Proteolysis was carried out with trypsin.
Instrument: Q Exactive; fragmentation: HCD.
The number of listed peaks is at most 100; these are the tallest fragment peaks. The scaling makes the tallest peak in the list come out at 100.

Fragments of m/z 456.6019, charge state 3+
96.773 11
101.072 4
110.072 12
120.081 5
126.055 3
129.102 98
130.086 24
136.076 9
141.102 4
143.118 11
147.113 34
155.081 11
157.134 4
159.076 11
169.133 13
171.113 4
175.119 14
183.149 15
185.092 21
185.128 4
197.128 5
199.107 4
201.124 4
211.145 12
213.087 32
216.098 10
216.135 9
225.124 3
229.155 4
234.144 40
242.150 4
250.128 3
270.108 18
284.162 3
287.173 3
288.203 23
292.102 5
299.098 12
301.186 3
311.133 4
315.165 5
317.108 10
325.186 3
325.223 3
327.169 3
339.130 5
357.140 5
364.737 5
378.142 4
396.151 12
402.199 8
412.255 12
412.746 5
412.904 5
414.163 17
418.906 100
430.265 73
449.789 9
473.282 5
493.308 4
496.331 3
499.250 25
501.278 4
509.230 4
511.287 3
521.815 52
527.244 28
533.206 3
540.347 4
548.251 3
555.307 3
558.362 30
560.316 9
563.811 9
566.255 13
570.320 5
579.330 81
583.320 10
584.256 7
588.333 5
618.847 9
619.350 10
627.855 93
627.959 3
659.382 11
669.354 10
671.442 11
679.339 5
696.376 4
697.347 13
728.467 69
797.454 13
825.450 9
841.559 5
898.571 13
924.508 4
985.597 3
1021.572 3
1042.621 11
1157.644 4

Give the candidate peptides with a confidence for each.
IPDGSGIGIKPVSK, 99%

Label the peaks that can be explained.
y_13+++ = 418.91, y_1-H2O = 129.10, y_13++ = 627.86, y_12++ = 579.33, y_4 = 430.27, y_7 = 728.47, y_11++ = 521.82, y_2 = 234.14, y_1 = 147.11, int(PD) = 213.09, y_5 = 558.36, b_6 = 527.24, a_6 = 499.25, y_1-NH3 = 130.09, int(PD-CO) = 185.09, int(PDG) = 270.11, int(PDGSG) = 414.16, a_2 = 183.15, b_8 = 697.35, int(PV-CO) = 169.13, y_9 = 898.57, b_2 = 211.15, y_4-H2O = 412.26, int(GI-CO) = 143.12, y_6 = 671.44, y_11 = 1042.62, y_13-NH3++ = 619.35, a_8 = 669.35, int(DGSG) = 317.11, y_9++ = 449.79, y_13-H2O++ = 618.85, y_2-H2O = 216.14, int(PDGS) = 357.14, y_12-H2O++ = 570.32, y_7++ = 364.74, int(GSGI) = 315.17, int(PV) = 197.13, b_8-H2O = 679.34, y_8 = 841.56, b_6-H2O = 509.23, y_12 = 1157.64, int(GI) = 171.11, y_5-H2O = 540.35, y_10++ = 493.31, int(KPV) = 325.22, int(PVS) = 284.16, y_10 = 985.60